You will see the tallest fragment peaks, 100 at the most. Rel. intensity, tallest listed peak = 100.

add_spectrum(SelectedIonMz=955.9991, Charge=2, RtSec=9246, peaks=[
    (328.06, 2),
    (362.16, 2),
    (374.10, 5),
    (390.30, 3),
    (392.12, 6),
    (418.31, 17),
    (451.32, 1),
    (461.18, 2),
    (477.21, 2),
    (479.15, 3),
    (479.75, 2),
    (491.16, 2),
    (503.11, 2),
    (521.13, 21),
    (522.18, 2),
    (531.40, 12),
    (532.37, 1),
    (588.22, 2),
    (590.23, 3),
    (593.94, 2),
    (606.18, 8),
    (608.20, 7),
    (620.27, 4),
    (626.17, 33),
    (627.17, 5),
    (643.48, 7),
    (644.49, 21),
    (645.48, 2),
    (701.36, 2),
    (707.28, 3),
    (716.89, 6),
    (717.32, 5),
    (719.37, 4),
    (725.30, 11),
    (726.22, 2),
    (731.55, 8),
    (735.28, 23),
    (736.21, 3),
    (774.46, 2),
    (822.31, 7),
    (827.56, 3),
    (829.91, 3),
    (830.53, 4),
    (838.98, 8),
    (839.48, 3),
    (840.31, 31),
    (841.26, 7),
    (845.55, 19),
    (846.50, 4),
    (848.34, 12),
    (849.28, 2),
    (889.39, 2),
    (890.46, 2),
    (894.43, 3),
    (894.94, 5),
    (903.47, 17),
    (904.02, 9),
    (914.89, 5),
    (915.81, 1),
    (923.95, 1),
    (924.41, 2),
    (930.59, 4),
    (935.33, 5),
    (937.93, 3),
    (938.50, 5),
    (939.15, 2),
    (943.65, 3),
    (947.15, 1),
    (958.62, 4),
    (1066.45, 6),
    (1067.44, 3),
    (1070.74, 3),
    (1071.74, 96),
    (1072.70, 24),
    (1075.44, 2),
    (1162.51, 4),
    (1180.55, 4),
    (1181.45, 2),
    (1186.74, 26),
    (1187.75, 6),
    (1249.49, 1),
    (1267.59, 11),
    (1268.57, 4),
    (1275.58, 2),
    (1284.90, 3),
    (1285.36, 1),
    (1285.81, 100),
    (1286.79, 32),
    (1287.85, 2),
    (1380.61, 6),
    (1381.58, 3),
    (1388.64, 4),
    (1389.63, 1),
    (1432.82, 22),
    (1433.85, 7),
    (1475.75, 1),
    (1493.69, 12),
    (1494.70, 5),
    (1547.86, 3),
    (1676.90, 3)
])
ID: (+304.21)-ILLSNILDVM(+15.99)DEES
Conf.: 0.99
Other candidates: none
Formula: C76[13C]7H140N16[15N]2O30S
Precursor error: -2.2 ppm
Explained intensity: 71%
Bond coverage: 12 of 13
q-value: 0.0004
Protein match: Tyrosine-protein kinase BTK (BTK, Q06187)
Location: 646-659
Taxon: Homo sapiens
Precursor neutral mass: 1909.984 Da
Annotation:
a1+	390.30
b1+	418.31
y4+	479.15
b2+	531.40
b2+ M+1	532.37
y5-H2O+	608.20
y5+	626.17
y5+ M+1	627.17
b3+	644.49
b3+ M+1	645.48
y6-H2O+	707.28
y6+	725.30
y6+ M+1	726.22
b4+	731.55
y7-H2O+	822.31
b5-H2O+	827.56
y7+	840.31
y7+ M+1	841.26
b5+	845.55
b5+ M+1	846.50
a6+	930.59
y8-H2O+	935.33
b6+	958.62
y9+	1066.45
y9+ M+1	1067.44
b7+	1071.74
b7+ M+1	1072.70
y10-H2O+	1162.51
y10+	1180.55
y10+ M+1	1181.45
b8+	1186.74
b8+ M+1	1187.75
y11+	1267.59
y11+ M+1	1268.57
b9+	1285.81
b9+ M+1	1286.79
y12+	1380.61
y12+ M+1	1381.58
b10+	1432.82
b10+ M+1	1433.85
y13-H2O+	1475.75
y13+	1493.69
y13+ M+1	1494.70
b11+	1547.86
b12+	1676.90

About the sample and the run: Sampled organism(s): Homo sapiens. Chemical proteomic (activity-based protein profiling) study of bicyclopyrrolidine acrylamide stereoprobes to find proteins they engage stereoselectively in human cancer cells, leading to a TRMT112 ligand that acts only in the METTL5 complex. These runs are fractions of one TMT multiplex from protein-directed ABPP in Ramos cells pretreated with non-alkyne competitors or DMSO and then with stereomatched alkyne probes. Conditions of this sample: strain: Ramos; material: cells; extract: streptavidin enrichment of probe-labelled proteins (protein-directed ABPP); method: TMT multiplex, MS3, Orbitrap; multiplexed conditions: DMSO or competitors FWG-1A, FWG-1B, FWG-2A, FWG-2B (50 µM, 3 h) followed by alkyne probes FWG-3A, FWG-3B, FWG-4A, FWG-4B (10 µM, 1 h); fraction: 07. Enzyme: trypsin. How were the ions fragmented? By CID. Low-resolution MS/MS; allow 0.5 m/z on fragment masses.